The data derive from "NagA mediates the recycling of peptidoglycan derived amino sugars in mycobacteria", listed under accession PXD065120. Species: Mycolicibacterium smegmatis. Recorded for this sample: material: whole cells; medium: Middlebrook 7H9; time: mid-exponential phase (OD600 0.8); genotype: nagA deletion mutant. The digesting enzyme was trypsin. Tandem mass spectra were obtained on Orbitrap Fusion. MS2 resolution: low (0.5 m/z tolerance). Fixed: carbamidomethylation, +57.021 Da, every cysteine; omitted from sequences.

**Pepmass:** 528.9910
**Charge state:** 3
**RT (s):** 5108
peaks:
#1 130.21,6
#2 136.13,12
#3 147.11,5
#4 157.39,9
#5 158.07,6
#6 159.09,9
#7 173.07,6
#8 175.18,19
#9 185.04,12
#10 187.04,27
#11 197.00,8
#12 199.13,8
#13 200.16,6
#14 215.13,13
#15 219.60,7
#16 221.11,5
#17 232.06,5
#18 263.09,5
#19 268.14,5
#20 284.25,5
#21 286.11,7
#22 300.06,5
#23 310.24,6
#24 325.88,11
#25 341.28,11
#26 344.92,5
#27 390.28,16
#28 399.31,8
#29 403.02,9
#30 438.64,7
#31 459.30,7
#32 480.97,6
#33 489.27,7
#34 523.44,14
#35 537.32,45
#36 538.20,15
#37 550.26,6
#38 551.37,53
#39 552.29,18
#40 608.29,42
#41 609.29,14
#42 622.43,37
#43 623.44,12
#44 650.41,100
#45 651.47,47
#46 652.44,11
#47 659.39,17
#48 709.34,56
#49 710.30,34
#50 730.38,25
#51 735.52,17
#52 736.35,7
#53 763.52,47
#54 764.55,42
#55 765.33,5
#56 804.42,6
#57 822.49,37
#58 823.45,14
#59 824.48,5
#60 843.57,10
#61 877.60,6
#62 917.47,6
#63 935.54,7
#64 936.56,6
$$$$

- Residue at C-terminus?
  Arginine (R).

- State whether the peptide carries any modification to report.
  None.

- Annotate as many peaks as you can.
  175.18  y1
390.28  y3
537.32  y4
608.29  y5
709.34  y6
822.49  y7
935.54  y8
341.28  b3
219.60  b4++
551.37  b5
650.41  b6
325.88  b6++
763.52  b7
489.27  b9++
158.07  y1-NH3
286.11  y2-NH3
804.42  y7-H2O
459.30  y8-H2O++
622.43  a6 or y11++
538.20  y4 13C
552.29  b5 13C
609.29  y5 13C
651.47  b6 13C
710.30  y6 13C
823.45  y7 13C

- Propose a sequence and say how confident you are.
  - RIAPIVILTAFSQR - secure